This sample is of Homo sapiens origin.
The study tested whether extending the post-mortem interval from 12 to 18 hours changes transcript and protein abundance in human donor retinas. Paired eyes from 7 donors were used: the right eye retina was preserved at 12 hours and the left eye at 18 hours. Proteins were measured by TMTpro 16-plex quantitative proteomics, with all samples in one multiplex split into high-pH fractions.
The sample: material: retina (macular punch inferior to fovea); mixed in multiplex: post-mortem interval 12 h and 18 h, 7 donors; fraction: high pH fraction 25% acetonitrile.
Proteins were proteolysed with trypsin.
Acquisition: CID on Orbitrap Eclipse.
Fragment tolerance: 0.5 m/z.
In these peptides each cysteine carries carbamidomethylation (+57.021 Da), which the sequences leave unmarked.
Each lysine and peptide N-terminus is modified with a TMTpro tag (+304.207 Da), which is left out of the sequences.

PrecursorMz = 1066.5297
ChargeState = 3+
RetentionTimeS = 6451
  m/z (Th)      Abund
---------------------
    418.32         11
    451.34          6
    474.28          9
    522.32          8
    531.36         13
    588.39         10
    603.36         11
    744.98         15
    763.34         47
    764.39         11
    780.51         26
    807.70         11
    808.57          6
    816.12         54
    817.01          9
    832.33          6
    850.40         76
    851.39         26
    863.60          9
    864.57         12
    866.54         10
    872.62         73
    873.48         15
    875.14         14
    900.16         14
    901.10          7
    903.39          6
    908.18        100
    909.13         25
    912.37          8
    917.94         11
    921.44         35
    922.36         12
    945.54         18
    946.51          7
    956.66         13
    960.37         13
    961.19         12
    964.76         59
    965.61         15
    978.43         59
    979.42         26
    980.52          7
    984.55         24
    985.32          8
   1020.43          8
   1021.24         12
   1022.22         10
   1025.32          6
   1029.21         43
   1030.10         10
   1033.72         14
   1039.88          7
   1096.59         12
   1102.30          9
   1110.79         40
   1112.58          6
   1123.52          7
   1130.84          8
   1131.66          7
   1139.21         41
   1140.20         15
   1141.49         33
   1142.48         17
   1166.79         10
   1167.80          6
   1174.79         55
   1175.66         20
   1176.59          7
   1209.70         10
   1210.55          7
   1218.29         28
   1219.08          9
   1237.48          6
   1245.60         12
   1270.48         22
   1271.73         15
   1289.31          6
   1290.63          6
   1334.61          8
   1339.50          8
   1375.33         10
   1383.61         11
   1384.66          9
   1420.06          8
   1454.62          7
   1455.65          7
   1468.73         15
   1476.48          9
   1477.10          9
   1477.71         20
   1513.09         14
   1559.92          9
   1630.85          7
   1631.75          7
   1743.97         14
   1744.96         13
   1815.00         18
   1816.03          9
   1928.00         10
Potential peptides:
#1 ILGP[+15.9949]GAGEMVNEAALALEYGASCEDIAR, probability 60%
#2 ILGPGAGEM[+15.9949]VNEAALALEYGASCEDIAR, probability 40%
These differ only in where the modification sits.
Protein: Dihydrolipoyl dehydrogenase, mitochondrial (DLD, P09622); Position in protein: 455-482; Precursor neutral mass: 3196.567 Da
Explained peaks (top candidate):
474.28: y4
603.36: y5
763.34: y6
850.40: y7
921.44: y8
978.43: y9
1141.49: y10
1270.48: y11
1383.61: y12
1454.62: y13
418.32: b1
531.36: b2
588.39: b3
1245.60: b10
1559.92: b13
780.51: b13++
1630.85: b14
816.12: b14++
1743.97: b15
872.62: b15++
1815.00: b16
908.18: b16++
1928.00: b17
964.76: b17++
1029.21: b18++
1110.79: b19++
1139.21: b20++
1174.79: b21++
1218.29: b22++
1420.06: b25++
832.33: y7-H2O
903.39: y8-H2O
960.37: y9-H2O
1123.52: y10-H2O
863.60: b15-H2O++
1289.31: b23-H2O++
764.39: y6 isotope
851.39: y7 isotope
922.36: y8 isotope
979.42: y9 isotope
1142.48: y10 isotope
1384.66: y12 isotope
1455.65: y13 isotope
1631.75: b14 isotope
1744.96: b15 isotope
1816.03: b16 isotope